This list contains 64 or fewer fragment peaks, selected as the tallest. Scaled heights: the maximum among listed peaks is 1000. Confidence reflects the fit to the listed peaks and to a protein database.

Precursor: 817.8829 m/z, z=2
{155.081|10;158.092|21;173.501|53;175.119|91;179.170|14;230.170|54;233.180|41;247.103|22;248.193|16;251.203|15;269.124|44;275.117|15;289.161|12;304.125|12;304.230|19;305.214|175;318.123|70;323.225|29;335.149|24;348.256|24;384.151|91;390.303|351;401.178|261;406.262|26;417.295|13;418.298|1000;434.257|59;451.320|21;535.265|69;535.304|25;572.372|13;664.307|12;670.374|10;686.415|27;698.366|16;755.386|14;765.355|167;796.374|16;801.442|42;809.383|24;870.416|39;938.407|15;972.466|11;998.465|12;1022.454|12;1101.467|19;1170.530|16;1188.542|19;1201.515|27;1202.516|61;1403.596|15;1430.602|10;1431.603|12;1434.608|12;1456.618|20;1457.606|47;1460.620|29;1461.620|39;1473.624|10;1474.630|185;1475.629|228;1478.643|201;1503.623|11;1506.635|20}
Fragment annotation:
175.12 y1 +R
335.15 y2 +C[Carbamidomethyl]
535.27 y4 +SI
664.31 y5 +E
765.36 y6 +T
1201.52 y10
434.26 b1 +[TMTpro]-E
535.30 b2 +T
698.37 b3 +Y
755.39 b4 +G
870.42 b5 +D
158.09 y1-NH3
318.12 y2-NH3
406.26 a1
670.37 a3
305.21 cleaved tag
Suggested sequence: [TMTpro]-ETYGDTESIC[Carbamidomethyl]R [near certain, 99%]
Modifications: a TMTpro tag on the N-terminus and carbamidomethylation on C10
Chemical formula: C61[13C]7H108N16[15N]2O26S
Calculated mass: 1633.7578 Da
Mass error: -4.0 ppm
Share of listed intensity explained: 21%
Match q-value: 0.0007
Protein match: Plasma membrane calcium-transporting ATPase 2 (Atp2b2, P11506)
Taxon: Rattus norvegicus
Neutral mass: 1633.751 Da
Order not fixed by the main ion series: S8-I9

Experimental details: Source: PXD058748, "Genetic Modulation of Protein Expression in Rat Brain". Taxon: Rattus norvegicus. Sample details: material: whole brain. Proteolytic enzyme: trypsin. MS/MS on Orbitrap Fusion, fragmentation by HCD.